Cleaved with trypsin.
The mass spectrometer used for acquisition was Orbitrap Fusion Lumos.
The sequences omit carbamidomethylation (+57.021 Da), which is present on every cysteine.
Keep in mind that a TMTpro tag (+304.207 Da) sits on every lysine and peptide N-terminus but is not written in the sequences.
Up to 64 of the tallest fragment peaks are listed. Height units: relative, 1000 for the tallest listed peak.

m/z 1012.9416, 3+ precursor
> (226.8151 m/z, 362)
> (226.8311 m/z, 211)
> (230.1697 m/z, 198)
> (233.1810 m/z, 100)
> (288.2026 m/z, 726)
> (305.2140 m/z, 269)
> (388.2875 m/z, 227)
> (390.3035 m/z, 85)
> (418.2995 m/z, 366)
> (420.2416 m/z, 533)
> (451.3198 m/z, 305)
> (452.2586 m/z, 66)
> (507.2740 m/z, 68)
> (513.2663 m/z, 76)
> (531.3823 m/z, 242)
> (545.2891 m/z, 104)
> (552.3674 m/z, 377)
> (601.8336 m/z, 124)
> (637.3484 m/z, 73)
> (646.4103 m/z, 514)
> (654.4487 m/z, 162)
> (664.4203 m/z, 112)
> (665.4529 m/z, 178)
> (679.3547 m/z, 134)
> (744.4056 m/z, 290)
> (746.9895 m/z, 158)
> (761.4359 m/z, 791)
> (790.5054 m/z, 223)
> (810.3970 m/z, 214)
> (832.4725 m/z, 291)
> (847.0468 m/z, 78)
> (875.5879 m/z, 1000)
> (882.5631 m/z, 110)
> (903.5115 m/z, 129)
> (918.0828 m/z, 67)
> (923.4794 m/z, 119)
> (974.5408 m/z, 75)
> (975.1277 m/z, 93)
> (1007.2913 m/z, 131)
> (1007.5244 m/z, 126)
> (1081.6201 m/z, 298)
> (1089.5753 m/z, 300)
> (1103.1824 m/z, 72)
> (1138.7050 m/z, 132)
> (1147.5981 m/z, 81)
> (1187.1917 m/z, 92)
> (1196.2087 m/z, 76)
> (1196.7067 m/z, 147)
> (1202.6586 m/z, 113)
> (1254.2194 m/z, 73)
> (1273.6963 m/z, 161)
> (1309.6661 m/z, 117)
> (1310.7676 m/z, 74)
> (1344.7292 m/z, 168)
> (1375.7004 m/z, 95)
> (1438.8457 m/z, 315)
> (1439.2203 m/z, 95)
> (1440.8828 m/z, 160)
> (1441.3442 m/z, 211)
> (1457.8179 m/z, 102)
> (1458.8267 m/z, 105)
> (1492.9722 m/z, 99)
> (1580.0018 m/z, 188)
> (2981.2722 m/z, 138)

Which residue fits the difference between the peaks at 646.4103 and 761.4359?
Peak-to-peak difference 115.0256; matches asparagine (N) with deamidation, residue mass 115.0269.

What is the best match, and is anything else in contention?
LLDN(deam)AAADLAAISGQKPLITK - 99%

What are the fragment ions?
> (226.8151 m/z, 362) [none]
> (226.8311 m/z, 211) [none]
> (230.1697 m/z, 198) [none]
> (233.1810 m/z, 100) [none]
> (288.2026 m/z, 726) [none]
> (305.2140 m/z, 269) [tag ion]
> (388.2875 m/z, 227) [none]
> (390.3035 m/z, 85) [a1]
> (418.2995 m/z, 366) [b1]
> (420.2416 m/z, 533) [none]
> (451.3198 m/z, 305) [y1]
> (452.2586 m/z, 66) [none]
> (507.2740 m/z, 68) [none]
> (513.2663 m/z, 76) [none]
> (531.3823 m/z, 242) [b2]
> (545.2891 m/z, 104) [none]
> (552.3674 m/z, 377) [y2]
> (601.8336 m/z, 124) [none]
> (637.3484 m/z, 73) [none]
> (646.4103 m/z, 514) [b3]
> (654.4487 m/z, 162) [y6 2+]
> (664.4203 m/z, 112) [none]
> (665.4529 m/z, 178) [y3]
> (679.3547 m/z, 134) [none]
> (744.4056 m/z, 290) [b4-NH3]
> (746.9895 m/z, 158) [y8 2+]
> (761.4359 m/z, 791) [b4]
> (790.5054 m/z, 223) [y9 2+]
> (810.3970 m/z, 214) [none]
> (832.4725 m/z, 291) [b5]
> (847.0468 m/z, 78) [y10 2+]
> (875.5879 m/z, 1000) [y5]
> (882.5631 m/z, 110) [y11 2+]
> (903.5115 m/z, 129) [b6]
> (918.0828 m/z, 67) [y12 2+]
> (923.4794 m/z, 119) [none]
> (974.5408 m/z, 75) [b7]
> (975.1277 m/z, 93) [none]
> (1007.2913 m/z, 131) [none]
> (1007.5244 m/z, 126) [none]
> (1081.6201 m/z, 298) [b16 2+]
> (1089.5753 m/z, 300) [b8]
> (1103.1824 m/z, 72) [y16 2+]
> (1138.7050 m/z, 132) [y17 2+]
> (1147.5981 m/z, 81) [none]
> (1187.1917 m/z, 92) [none]
> (1196.2087 m/z, 76) [y18 2+]
> (1196.7067 m/z, 147) [y18 2+ 13C]
> (1202.6586 m/z, 113) [b9]
> (1254.2194 m/z, 73) [none]
> (1273.6963 m/z, 161) [b10]
> (1309.6661 m/z, 117) [none]
> (1310.7676 m/z, 74) [none]
> (1344.7292 m/z, 168) [b11]
> (1375.7004 m/z, 95) [none]
> (1438.8457 m/z, 315) [none]
> (1439.2203 m/z, 95) [none]
> (1440.8828 m/z, 160) [none]
> (1441.3442 m/z, 211) [none]
> (1457.8179 m/z, 102) [b12]
> (1458.8267 m/z, 105) [b12 13C]
> (1492.9722 m/z, 99) [y8]
> (1580.0018 m/z, 188) [y9]
> (2981.2722 m/z, 138) [none]